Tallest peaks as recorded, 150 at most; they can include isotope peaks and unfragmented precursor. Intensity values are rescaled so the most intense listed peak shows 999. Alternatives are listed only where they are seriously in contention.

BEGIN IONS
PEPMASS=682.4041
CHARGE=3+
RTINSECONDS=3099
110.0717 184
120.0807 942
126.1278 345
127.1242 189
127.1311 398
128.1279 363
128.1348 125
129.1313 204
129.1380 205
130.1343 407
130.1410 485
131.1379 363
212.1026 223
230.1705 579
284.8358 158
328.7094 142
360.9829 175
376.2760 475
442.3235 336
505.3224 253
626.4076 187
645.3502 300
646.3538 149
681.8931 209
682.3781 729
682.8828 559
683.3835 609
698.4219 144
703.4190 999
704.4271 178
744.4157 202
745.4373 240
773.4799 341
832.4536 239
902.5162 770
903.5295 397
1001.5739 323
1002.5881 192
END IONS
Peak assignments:
Imm-F	120.0807
reporter ion	126.1278
reporter ion	127.1242
reporter ion	127.1311
reporter ion	128.1279
reporter ion	128.1348
reporter ion	129.1313
reporter ion	129.1380
reporter ion	130.1343
reporter ion	130.1410
reporter ion	131.1379
tag ion	230.1705
y1	376.2760
b2	442.3235
y2	505.3224
b4	626.4076
y4	703.4190
y4 M+1	704.4271
b5	773.4799
y5	832.4536
b6	902.5162
b7	1001.5739
Assignment: [+229.1629]-VLPSFEVIVEPTEK[+229.1629]
Probability correct: 0.99
Close rivals: none
Molecular formula: C90[13C]8H159N17[15N]2O27
Monoisotopic mass: 2044.1862 Da
Share of listed intensity explained: 65%
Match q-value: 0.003
Protein match: Complement C3 (C3, P01024)
Taxon: Homo sapiens
Neutral mass: 2044.190 Da
Termini: one end was not made by the enzyme
Residues whose order the peaks leave open: V1-L2, P3-S4, I8-V9, P11-T12

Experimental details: organism=Homo sapiens. Recorded for this sample: material: vitreous humor. The digestion used trypsin. Peptides were fragmented with HCD and the spectra were recorded on Orbitrap Exploris 480.